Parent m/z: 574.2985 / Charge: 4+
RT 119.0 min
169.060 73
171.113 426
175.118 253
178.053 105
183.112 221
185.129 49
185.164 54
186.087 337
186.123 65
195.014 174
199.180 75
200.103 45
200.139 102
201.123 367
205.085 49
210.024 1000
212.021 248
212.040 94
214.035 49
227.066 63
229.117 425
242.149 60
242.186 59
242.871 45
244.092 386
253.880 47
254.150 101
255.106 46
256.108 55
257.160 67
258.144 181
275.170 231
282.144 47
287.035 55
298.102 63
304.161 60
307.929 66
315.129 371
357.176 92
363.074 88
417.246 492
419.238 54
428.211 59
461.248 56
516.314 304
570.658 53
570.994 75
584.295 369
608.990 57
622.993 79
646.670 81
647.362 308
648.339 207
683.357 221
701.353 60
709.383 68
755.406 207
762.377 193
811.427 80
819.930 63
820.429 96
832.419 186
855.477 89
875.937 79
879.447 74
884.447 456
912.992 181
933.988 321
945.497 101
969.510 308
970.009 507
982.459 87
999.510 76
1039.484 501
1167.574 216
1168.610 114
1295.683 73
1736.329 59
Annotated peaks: 171.113 [internal AV] | 175.118 [y1] | 186.123 [internal KG] | 200.103 [internal QA] | 201.123 [a2] | 229.117 [b2] | 242.186 [internal IK] | 244.092 [internal DQ] | 304.161 [y2] | 315.129 [internal DQA] | 357.176 [b3] | 417.246 [y3] | 419.238 [b11^3] | 428.211 [b4] | 516.314 [y4] | 584.295 [y10^2] | 622.993 [y16^3] | 646.670 [y17^3] | 647.362 [y5] | 648.339 [y11^2] | 755.406 [y13^2] | 762.377 [y6] | 811.427 [y14-17^2] | 819.930 [y14^2] | 820.429 [y14^2 isotope] | 875.937 [y15-17^2] | 884.447 [y15^2] | 933.988 [y16^2] | 969.510 [y17^2] | 970.009 [y17^2 isotope] | 982.459 [y8] | 999.510 [b9] | 1039.484 [y9] | 1167.574 [y10] | 1295.683 [y11]
Proposed peptides: {"LDQAVEETIKKGGYDMVIER": 0.99}
Modifications: none | Elemental formula: C99H164N26O34S | Theoretical neutral mass: 2293.1624 Da | Precursor mass error: +1.1 ppm | Share of listed intensity explained: 60% | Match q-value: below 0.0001 | Protein: Skp-like protein (PA3647, Q9HXY5) | Protein positions: 125-144 | Species: Pseudomonas aeruginosa | Measured neutral mass: 2293.165 Da

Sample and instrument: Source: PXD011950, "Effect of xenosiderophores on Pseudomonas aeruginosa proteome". The biological material was derived from Pseudomonas aeruginosa PAO1. Sample details: strain: PAO1; material: cell lysate; medium: iron-starvation medium. Digestion protease: trypsin. MS used: Q Exactive.